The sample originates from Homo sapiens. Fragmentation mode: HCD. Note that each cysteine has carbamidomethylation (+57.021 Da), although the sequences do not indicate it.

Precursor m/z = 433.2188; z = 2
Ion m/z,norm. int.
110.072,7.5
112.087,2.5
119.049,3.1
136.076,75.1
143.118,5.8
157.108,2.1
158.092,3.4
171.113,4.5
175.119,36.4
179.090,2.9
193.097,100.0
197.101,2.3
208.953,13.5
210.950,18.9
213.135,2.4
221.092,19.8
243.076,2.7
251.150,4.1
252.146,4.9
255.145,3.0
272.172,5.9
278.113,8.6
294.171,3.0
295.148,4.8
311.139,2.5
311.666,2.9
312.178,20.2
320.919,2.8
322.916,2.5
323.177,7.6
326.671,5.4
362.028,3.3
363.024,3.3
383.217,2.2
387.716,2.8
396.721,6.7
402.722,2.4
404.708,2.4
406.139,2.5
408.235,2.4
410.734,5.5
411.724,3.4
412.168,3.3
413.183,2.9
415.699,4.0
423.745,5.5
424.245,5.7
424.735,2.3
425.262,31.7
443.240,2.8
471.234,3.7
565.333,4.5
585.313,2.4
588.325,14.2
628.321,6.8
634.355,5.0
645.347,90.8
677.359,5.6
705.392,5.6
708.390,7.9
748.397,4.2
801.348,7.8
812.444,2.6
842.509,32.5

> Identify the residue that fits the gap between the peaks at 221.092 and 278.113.
Delta = 57.021; match: glycine (G) (residue mass 57.021).

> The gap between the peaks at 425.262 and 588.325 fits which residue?
They sit 163.063 apart, and that matches tyrosine (Y) (residue mass 163.063).

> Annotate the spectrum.
175.12 (y1+), 312.18 (y2+), 425.26 (y3+), 588.33 (y4+), 645.35 (y5+), 323.18 (y5++), 404.71 (y6++), 221.09 (b2+), 278.11 (b3+), 157.11 (y1-H2O+), 158.09 (y1-NH3+), 295.15 (y2-NH3+), 408.24 (y3-NH3+), 628.32 (y5-NH3+), 193.10 (a2+), 251.15 (internal-LH), 471.23 (internal-GYLH), 110.07 (H immonium), 112.09 (R-NH3 immonium), 136.08 (Y immonium)

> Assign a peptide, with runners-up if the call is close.
GYGYLHR
Est. probability: 99%